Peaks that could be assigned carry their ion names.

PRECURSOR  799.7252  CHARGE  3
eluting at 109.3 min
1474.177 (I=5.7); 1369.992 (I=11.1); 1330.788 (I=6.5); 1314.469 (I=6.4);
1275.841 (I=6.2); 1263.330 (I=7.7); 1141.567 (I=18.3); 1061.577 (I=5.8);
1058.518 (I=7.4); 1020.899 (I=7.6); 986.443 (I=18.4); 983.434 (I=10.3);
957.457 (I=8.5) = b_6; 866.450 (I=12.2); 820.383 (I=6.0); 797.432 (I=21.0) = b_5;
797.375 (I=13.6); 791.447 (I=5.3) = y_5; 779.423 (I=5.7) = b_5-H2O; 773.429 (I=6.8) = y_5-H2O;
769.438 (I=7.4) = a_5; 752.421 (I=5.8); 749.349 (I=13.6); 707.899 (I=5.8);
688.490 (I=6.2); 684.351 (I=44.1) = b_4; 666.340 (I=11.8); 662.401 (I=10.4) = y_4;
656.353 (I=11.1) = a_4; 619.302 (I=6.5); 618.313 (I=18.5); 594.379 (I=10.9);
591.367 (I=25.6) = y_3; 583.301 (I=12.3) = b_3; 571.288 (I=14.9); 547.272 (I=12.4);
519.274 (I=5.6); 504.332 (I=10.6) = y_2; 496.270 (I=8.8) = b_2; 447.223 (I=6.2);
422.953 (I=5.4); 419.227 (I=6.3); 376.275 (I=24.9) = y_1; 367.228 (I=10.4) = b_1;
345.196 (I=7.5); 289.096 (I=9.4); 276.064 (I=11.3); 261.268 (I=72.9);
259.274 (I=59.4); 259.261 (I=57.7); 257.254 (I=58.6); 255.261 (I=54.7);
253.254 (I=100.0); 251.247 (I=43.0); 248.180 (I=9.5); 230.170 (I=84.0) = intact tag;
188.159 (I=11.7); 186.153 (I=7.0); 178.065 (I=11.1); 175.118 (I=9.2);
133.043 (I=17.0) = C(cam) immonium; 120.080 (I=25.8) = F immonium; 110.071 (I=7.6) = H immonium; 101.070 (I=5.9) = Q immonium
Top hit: (tmt)-HESTIC(cam)QVFC(cam)DEASQK(tmt)
Confidence: high, 99%
Modified residues: a TMT 6/10/11-plex tag on the N-terminus, carbamidomethylation on C6, carbamidomethylation on C10 and a TMT 6/10/11-plex tag on K16 | Calculated monoisotopic mass: 2396.1506 Da | Cleavages seen: 11 of 15 | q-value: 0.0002

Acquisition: The sample derives from Mytilus galloprovincialis. Sample details: material: oocytes; multiplexed conditions: seawater control, DMSO 1.5 M, ethylene glycol 1.5 M, each cryoprotectant with flash freezing or monitored slow freezing; fraction: 5. Digested with trypsin. Analysis was carried out on LTQ Orbitrap Elite.